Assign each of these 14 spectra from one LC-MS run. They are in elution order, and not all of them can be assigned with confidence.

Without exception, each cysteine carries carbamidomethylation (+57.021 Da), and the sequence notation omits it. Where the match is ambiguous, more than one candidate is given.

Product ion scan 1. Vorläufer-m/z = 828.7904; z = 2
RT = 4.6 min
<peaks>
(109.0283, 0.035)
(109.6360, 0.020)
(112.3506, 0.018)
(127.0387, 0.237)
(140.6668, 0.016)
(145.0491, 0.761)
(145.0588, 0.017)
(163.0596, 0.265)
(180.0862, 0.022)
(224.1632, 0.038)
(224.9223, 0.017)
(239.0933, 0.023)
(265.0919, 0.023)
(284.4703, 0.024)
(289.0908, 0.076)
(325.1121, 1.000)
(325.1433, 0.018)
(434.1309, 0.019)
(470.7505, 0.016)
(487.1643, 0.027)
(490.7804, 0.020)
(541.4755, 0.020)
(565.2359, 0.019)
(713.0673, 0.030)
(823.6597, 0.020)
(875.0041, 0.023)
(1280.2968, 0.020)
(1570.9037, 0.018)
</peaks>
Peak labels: none made
Potential peptides: no confident match

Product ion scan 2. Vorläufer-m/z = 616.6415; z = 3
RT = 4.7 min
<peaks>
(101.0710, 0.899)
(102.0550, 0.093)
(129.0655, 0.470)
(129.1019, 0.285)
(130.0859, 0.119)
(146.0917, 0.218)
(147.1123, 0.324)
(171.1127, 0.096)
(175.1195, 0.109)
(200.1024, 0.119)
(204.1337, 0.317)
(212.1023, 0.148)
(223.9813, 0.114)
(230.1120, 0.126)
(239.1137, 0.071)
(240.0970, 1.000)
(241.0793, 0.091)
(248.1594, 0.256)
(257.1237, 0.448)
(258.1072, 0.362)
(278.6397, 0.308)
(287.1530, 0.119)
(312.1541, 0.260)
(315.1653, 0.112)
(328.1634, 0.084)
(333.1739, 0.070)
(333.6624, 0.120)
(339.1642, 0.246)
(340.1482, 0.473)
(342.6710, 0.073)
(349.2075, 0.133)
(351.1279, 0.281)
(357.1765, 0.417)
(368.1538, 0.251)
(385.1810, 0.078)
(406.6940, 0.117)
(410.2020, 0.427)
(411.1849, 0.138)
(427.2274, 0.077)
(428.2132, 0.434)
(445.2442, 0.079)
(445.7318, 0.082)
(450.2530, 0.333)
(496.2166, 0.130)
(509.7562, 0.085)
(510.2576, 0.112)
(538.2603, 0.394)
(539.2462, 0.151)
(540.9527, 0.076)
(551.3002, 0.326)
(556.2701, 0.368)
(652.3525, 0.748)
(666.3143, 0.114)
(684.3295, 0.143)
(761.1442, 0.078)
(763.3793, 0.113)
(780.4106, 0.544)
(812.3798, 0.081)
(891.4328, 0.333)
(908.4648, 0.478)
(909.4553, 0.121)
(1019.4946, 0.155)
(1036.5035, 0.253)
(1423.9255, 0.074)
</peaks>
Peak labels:
147.1123	y1
248.1594	y2
349.2075	y3
450.2530	y4
551.3002	y5
652.3525	y6
780.4106	y7
908.4648	y8
258.1072	b2
357.1765	b3
428.2132	b4
556.2701	b5
684.3295	b6
812.3798	b7
129.1019	y1-H2O
130.0859	y1-NH3
763.3793	y7-NH3
891.4328	y8-NH3
445.7318	y8-H2O++
1019.4946	y9-NH3
509.7562	y9-H2O++
510.2576	y9-NH3++
240.0970	b2-H2O
241.0793	b2-NH3
339.1642	b3-H2O
340.1482	b3-NH3
410.2020	b4-H2O
411.1849	b4-NH3
538.2603	b5-H2O
539.2462	b5-NH3
666.3143	b6-H2O
101.0710	a1
230.1120	a2
171.1127	internal-VA
200.1024	internal-AQ
257.1237	internal-QQ
385.1810	internal-QQQ
427.2274	internal-VAQQ
102.0550	E immonium
Potential peptides:
1. QEVAQQQQQQTTTTTK (confidence 99%)
Cleavages seen: 14 of 15
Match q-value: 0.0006
From protein: Dihydrolipoyllysine-residue acetyltransferase component of pyruvate dehydrogenase complex, mitochondrial (pdhC, P36413)
Species: Dictyostelium discoideum
Order not shown by the fragments: Q1-E2

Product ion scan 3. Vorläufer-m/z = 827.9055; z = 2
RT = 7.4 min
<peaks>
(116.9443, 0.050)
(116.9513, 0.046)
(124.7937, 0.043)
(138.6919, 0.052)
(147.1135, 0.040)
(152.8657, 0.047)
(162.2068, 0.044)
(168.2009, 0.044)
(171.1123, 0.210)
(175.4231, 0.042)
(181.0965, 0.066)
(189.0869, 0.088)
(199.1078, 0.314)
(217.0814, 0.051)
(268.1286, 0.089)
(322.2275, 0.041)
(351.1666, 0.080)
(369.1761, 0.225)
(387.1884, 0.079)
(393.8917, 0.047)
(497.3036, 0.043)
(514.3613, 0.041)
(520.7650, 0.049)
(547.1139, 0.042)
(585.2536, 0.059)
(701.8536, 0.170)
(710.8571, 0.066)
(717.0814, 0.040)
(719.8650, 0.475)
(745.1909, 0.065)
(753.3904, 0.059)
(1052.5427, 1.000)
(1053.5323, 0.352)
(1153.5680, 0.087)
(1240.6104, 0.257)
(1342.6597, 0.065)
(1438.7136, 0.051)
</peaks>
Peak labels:
147.1135	y1
753.3904	y7
1052.5427	y10
1240.6104	y12
1438.7136	y14
719.8650	y14++
217.0814	b2
710.8571	y14-H2O++
585.2536	b6-H2O
189.0869	a2
171.1123	internal-PT-CO
181.0965	internal-PT-H2O
199.1078	internal-PT
387.1884	internal-PTST
Potential peptides:
1. SEPTSTPTTTTTTTTK (confidence 80%)

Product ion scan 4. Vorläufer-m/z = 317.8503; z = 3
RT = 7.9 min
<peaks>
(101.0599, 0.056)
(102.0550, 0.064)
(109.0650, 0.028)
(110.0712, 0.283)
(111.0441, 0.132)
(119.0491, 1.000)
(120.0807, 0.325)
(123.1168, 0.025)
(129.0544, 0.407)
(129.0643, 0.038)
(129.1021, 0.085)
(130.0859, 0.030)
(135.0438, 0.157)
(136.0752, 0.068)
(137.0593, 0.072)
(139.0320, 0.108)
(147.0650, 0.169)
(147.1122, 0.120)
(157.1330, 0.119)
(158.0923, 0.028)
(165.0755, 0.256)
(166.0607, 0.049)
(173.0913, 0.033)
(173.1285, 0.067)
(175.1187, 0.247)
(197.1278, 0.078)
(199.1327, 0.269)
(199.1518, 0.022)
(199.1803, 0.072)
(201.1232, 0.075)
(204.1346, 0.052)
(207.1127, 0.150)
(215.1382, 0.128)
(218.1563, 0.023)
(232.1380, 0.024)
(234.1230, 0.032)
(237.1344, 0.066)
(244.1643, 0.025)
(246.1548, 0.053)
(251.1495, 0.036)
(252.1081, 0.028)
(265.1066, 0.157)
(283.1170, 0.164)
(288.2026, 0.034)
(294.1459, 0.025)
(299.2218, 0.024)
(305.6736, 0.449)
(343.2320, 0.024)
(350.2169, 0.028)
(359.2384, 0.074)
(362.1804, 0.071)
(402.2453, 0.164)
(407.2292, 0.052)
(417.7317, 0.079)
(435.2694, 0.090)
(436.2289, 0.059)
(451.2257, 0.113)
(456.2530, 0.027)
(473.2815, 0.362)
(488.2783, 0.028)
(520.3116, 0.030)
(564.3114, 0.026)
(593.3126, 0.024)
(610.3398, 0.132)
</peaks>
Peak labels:
175.1187	y1
246.1548	y2
359.2384	y3
473.2815	y4
610.3398	y5
305.6736	y5++
158.0923	y1-NH3
456.2530	y4-NH3
417.7317	y7-H2O++
201.1232	a2
436.2289	internal-HNLA
102.0550	E immonium
110.0712	H immonium
Potential peptides:
1. VEIHNLAR (confidence 95%)
Cleavages seen: 5 of 7
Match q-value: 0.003
From protein: BMS1-like ribosome biogenesis protein (bms1l, Q54JS8)
Species: Dictyostelium discoideum
Order not shown by the fragments: V1-I3

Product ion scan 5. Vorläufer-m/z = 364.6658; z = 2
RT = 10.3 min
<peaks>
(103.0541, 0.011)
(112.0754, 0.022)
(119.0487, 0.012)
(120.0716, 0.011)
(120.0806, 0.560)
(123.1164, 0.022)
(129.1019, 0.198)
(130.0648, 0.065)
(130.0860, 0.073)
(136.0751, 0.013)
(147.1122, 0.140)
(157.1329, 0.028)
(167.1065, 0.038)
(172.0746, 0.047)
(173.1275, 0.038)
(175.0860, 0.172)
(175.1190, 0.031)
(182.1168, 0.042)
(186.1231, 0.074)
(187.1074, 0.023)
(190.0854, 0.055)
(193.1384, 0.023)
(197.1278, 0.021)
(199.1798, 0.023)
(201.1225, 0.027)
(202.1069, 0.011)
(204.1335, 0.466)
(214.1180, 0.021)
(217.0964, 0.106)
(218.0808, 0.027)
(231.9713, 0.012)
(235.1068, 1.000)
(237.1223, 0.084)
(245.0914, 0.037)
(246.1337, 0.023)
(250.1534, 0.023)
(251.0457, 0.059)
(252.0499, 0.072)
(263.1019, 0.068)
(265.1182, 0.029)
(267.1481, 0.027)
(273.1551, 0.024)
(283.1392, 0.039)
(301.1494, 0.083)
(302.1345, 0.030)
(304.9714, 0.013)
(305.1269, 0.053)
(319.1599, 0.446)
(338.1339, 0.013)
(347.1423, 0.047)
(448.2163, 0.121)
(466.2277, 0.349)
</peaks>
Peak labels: none made
Potential peptides: no confident match

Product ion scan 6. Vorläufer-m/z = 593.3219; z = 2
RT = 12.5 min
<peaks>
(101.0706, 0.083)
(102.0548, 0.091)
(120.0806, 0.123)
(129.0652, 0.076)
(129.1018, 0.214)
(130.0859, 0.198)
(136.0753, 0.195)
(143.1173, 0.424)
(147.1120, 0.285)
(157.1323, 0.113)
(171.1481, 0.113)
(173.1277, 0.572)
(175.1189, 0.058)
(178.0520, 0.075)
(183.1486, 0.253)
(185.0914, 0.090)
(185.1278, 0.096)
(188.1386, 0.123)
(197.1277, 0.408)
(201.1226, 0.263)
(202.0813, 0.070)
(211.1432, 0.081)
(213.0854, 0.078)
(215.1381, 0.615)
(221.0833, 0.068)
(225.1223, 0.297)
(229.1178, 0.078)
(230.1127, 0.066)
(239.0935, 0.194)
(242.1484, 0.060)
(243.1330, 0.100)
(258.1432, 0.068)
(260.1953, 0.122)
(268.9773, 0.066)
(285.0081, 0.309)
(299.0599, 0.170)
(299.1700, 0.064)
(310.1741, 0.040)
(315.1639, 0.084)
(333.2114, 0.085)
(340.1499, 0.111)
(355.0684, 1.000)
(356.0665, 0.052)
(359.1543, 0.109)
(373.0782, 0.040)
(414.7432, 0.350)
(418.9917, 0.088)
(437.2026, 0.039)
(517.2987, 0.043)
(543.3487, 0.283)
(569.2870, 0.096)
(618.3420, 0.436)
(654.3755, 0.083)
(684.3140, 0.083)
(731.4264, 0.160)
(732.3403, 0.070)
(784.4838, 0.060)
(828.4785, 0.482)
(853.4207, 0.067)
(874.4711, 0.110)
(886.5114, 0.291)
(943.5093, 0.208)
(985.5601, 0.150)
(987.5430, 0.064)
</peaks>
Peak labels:
147.1120	y1
260.1953	y2
517.2987	y4
618.3420	y5
731.4264	y6
828.4785	y7
414.7432	y7++
943.5093	y8
243.1330	b2
129.1018	y1-H2O
130.0859	y1-NH3
225.1223	b2-H2O
340.1499	b3-H2O
437.2026	b4-H2O
102.0548	a1
215.1381	a2
359.1543	internal-TQE
569.2870	internal-PITQE
101.0706	Q immonium
Potential peptides:
1. EIDPITQEIK (confidence 99%)
Cleavages seen: 7 of 9
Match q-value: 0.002
From protein: Glucosidase 2 subunit beta (DDB_G0271120, Q55BK1)
Species: Dictyostelium discoideum
Order not shown by the fragments: E1-I2, Q7-E8

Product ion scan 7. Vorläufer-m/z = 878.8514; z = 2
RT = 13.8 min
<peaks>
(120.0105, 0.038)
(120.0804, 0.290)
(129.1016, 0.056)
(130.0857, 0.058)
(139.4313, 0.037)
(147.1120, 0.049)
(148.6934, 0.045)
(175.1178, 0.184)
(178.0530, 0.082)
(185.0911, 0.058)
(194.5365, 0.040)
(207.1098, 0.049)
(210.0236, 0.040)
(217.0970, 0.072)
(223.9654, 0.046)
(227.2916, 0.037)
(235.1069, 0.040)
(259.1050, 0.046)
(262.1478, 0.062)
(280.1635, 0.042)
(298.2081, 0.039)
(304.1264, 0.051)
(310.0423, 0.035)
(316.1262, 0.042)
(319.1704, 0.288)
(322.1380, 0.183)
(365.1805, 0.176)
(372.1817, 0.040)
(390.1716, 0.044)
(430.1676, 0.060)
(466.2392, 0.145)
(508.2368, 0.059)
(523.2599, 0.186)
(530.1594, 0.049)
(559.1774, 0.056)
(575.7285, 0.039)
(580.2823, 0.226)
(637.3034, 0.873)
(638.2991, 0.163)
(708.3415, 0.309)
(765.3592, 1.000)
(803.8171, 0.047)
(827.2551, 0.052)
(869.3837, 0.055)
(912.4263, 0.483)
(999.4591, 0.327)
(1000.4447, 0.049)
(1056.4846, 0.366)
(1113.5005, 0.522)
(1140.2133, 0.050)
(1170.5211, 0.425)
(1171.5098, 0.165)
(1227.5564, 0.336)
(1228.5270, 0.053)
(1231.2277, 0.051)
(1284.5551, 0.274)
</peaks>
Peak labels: none made
Potential peptides: none found

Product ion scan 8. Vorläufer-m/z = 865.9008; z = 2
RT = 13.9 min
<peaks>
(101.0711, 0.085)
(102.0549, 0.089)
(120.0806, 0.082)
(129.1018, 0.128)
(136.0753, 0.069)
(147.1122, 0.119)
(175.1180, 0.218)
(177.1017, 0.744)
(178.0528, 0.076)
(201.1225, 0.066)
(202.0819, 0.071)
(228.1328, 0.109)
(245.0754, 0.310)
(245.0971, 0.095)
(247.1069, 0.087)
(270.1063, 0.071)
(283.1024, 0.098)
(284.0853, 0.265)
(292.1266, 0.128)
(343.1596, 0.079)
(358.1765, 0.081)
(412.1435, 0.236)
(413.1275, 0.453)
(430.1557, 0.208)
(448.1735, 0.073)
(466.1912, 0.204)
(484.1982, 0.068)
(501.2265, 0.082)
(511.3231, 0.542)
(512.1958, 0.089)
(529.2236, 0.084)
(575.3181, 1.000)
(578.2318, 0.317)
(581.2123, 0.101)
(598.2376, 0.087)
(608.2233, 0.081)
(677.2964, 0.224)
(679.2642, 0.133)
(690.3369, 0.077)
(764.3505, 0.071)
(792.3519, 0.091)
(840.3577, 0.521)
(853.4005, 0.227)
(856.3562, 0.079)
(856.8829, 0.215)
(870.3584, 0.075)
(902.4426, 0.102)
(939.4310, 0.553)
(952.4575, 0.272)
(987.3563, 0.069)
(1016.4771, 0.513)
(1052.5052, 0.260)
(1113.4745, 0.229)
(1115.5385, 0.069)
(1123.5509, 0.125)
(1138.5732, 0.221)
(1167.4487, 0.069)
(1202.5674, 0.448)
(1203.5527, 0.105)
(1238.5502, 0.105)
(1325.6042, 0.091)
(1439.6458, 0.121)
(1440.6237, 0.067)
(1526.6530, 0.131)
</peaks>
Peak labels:
147.1122	y1
575.3181	y5
690.3369	y6
853.4005	y7
1016.4771	y8
1115.5385	y9
1202.5674	y10
430.1557	b4
529.2236	b5
129.1018	y1-H2O
201.1225	y2-NH3
511.3231	y5-CH4SO
1138.5732	y10-CH4SO
764.3505	y13-H2O++
283.1024	b3-H2O
284.0853	b3-NH3
412.1435	b4-H2O
413.1275	b4-NH3
512.1958	b5-NH3
598.2376	b6-H2O
101.0711	a1
501.2265	a5
856.8829	precursor-H2O++
358.1765	internal-PM[Oxidation]I
102.0549	E immonium
136.0753	Y immonium
Potential peptides:
1. QGDEVSVYYDPM[Oxidation]IAK (confidence 99%)
Cleavages seen: 8 of 14
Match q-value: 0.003
From protein: Methylcrotonoyl-CoA carboxylase subunit alpha, mitochondrial (mccA, Q54KE6)
Species: Dictyostelium discoideum
Order not shown by the fragments: Q1-E4, P11-A14

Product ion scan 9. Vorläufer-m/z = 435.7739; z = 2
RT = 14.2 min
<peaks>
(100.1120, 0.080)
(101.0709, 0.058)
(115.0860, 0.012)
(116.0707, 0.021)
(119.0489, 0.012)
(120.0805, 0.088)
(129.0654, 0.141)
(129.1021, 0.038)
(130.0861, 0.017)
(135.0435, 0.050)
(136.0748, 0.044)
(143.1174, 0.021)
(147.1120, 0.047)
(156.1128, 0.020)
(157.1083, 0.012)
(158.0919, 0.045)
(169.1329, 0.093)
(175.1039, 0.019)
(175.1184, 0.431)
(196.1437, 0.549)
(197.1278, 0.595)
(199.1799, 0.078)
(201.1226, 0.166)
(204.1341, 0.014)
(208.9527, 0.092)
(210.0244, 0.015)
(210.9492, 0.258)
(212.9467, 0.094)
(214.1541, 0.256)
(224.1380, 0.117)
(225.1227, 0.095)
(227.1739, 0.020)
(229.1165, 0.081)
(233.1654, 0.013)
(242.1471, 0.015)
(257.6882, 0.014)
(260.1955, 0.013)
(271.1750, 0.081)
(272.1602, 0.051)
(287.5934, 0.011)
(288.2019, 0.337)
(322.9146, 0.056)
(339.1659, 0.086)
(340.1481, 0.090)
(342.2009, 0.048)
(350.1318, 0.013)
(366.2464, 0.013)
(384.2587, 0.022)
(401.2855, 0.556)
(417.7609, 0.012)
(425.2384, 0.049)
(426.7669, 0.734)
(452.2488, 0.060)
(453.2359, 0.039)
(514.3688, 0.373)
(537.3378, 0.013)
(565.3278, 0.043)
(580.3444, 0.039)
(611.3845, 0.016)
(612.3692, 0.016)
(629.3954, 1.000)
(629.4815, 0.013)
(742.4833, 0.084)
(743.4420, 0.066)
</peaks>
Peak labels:
175.1184	y1
288.2019	y2
401.2855	y3
514.3688	y4
257.6882	y4++
629.3954	y5
742.4833	y6
242.1471	b2
157.1083	y1-H2O
158.0919	y1-NH3
271.1750	y2-NH3
384.2587	y3-NH3
611.3845	y5-H2O
612.3692	y5-NH3
224.1380	b2-H2O
225.1227	b2-NH3
339.1659	b3-H2O
340.1481	b3-NH3
452.2488	b4-H2O
453.2359	b4-NH3
565.3278	b5-H2O
101.0709	a1
214.1541	a2
426.7669	precursor-H2O++
199.1799	internal-LL-CO
201.1226	internal-ID-CO
227.1739	internal-LL
229.1165	internal-ID
342.2009	internal-IDL
Potential peptides:
1. QIDLLLR (confidence 98%)
Cleavages seen: 6 of 6
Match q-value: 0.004
Order not shown by the fragments: none

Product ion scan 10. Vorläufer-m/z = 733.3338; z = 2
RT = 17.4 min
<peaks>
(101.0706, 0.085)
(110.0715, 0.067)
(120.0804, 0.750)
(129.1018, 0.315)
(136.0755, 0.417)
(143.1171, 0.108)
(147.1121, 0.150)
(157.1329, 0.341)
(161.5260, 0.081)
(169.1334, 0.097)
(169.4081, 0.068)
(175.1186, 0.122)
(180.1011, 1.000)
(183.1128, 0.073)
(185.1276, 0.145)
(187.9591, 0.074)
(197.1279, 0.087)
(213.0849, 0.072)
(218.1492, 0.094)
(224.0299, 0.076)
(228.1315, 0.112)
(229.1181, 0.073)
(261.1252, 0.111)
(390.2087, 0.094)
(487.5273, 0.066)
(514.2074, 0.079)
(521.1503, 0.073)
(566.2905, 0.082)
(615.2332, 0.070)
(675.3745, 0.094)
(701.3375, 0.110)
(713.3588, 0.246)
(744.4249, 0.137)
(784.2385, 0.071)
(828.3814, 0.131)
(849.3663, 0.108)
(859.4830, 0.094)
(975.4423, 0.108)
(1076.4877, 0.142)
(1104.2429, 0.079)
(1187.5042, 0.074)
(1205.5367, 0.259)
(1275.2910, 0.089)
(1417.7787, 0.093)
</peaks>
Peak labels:
147.1121	y1
218.1492	y2
566.2905	y5
713.3588	y6
828.3814	y7
975.4423	y8
1076.4877	y9
1205.5367	y10
261.1252	b2
129.1018	y1-H2O
197.1279	b2-CH4SO
701.3375	precursor-CH4SO++
120.0804	F immonium
Potential peptides:
1. LM[Oxidation]ETFDFSNFAK (confidence 95%)
Cleavages seen: 8 of 11
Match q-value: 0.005
From protein: Uncharacterized protein (DDB_G0295475, B0G183)
Species: Dictyostelium discoideum
Order not shown by the fragments: L1-M2, S8-F10

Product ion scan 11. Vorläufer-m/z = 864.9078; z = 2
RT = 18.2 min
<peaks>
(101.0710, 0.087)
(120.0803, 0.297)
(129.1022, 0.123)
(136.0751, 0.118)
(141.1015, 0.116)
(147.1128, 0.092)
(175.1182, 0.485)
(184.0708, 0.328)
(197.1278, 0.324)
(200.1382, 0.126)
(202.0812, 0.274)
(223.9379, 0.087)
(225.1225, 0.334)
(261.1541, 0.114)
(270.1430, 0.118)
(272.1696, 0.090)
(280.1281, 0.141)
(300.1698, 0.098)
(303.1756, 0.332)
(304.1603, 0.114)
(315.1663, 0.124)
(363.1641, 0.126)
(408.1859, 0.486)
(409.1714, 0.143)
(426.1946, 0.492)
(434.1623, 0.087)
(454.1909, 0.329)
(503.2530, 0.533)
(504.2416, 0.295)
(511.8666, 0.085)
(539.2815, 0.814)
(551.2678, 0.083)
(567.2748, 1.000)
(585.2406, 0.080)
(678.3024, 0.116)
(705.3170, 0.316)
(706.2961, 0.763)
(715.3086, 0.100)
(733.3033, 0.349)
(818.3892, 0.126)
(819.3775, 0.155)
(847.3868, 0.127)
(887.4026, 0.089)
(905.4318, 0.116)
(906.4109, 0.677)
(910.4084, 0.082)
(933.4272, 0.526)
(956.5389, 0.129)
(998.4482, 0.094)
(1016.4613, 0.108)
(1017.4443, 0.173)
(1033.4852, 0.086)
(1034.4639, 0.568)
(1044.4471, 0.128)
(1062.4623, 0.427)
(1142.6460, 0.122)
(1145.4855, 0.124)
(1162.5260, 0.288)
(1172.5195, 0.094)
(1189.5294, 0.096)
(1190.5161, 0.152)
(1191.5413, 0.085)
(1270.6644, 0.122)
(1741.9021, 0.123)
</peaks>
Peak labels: none made
Potential peptides: unknown

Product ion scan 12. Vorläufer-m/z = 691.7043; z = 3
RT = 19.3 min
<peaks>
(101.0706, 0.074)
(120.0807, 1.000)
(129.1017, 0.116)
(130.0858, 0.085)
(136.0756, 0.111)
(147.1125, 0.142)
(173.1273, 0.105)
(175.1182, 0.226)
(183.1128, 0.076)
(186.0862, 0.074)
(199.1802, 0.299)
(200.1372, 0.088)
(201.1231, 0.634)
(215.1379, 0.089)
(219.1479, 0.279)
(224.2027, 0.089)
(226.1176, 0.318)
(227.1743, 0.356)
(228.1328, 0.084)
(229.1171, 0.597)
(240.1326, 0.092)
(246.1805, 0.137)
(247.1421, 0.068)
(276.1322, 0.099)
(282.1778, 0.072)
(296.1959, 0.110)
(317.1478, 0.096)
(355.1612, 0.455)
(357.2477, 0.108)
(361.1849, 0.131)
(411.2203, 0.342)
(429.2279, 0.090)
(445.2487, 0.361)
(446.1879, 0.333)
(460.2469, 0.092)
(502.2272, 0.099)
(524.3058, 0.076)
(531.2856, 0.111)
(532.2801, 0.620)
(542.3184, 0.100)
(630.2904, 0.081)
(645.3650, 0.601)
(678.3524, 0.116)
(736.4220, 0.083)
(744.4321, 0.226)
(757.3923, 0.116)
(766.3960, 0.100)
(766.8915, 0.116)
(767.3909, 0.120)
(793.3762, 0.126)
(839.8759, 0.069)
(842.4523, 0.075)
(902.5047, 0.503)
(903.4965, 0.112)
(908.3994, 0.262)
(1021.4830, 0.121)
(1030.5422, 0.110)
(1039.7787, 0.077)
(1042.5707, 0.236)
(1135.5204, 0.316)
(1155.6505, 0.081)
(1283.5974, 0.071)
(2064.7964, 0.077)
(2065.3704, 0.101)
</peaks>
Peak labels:
175.1182	y1
445.2487	y4
532.2801	y5
645.3650	y6
744.4321	y7
902.5047	y9
766.3960	y14++
229.1171	b2
429.2279	b4
542.3184	b5
757.3923	y14-H2O++
411.2203	b4-H2O
524.3058	b5-H2O
201.1231	a2
186.0862	internal-QG
226.1176	internal-PQ
276.1322	internal-FQ
355.1612	internal-PQE
502.2272	internal-PQEF
101.0706	Q immonium
120.0807	F immonium
766.8915	y14++ iso1
767.3909	y14++ iso2
Potential peptides:
1. VEISLPQEFQGTVISGVNR (confidence 99%)
Cleavages seen: 9 of 18
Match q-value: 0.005
From protein: Elongation factor G, mitochondrial (gfm1, Q55E94)
Species: Dictyostelium discoideum
Order not shown by the fragments: V1-E2, I3-S4, P6-Q10, G11-T12, G16-N18
Probably mixed in: VFNLDDFAGIDR, 2+, precursor 691.34. Ions: b2 247.1421, b3 361.1849, y4 460.2469, y5 531.2856, y6 678.3524, y7 793.3762, y9 1021.4830

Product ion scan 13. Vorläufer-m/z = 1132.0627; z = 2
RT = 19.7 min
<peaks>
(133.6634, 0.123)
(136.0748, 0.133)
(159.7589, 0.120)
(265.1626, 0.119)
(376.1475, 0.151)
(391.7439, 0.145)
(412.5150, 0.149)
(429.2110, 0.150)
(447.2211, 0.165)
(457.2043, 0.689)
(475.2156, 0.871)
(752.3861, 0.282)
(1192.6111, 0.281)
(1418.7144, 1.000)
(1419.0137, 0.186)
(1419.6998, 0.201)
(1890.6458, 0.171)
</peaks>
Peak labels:
752.3861	y7
1192.6111	y11
1418.7144	y13
376.1475	b3
475.2156	b4
457.2043	b4-H2O
447.2211	a4
136.0748	Y immonium
Potential peptides:
1. [Gln->pyro-Glu]-QYTVEQLPEPETIGTYGQVK (confidence 90%)
Cleavages seen: 5 of 19
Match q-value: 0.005
From protein: Eukaryotic translation initiation factor 3 subunit D (eif3d, Q554U9)
Species: Dictyostelium discoideum
Order not shown by the fragments: Q1-T3, E5-L7, P8-E9, P10-I13, G14-K20

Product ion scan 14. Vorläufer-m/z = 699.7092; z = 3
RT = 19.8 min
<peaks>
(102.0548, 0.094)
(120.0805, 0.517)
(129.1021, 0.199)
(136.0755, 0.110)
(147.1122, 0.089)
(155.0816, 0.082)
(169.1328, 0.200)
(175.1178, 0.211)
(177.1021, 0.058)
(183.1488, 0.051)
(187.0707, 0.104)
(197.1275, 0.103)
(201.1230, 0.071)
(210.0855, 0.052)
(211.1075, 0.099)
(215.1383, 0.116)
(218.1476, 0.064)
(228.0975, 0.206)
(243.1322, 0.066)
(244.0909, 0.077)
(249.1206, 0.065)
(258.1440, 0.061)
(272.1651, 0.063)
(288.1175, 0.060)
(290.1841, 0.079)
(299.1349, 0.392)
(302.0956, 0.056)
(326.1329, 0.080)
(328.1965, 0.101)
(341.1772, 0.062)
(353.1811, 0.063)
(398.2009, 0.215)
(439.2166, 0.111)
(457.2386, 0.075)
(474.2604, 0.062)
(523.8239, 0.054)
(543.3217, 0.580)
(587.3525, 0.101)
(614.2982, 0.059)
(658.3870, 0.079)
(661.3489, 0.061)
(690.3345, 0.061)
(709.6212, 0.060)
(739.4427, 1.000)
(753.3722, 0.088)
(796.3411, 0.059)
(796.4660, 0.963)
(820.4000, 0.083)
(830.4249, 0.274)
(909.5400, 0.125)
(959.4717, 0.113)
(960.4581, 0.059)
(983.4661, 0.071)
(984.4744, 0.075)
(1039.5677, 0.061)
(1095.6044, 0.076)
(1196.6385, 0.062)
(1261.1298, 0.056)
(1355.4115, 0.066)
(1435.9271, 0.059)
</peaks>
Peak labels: none made
Potential peptides: no reliable match

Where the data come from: The study covers Dictyostelium discoideum and Salmonella enterica subsp. enterica serovar Typhimurium str. 14028S. The study asks how the Salmonella Typhimurium effectors SopB and SifA remodel the Salmonella-containing vacuole in the amoeba Dictyostelium discoideum. Fractions enriched in the vacuoles were isolated from amoebae infected with wild-type, sopB or sifA bacteria and analysed by gel-fractionated shotgun proteomics. Sample conditions: fraction: gel slice 4. Protein digestion was performed with trypsin. Instrument: Q Exactive (fragmentation by HCD).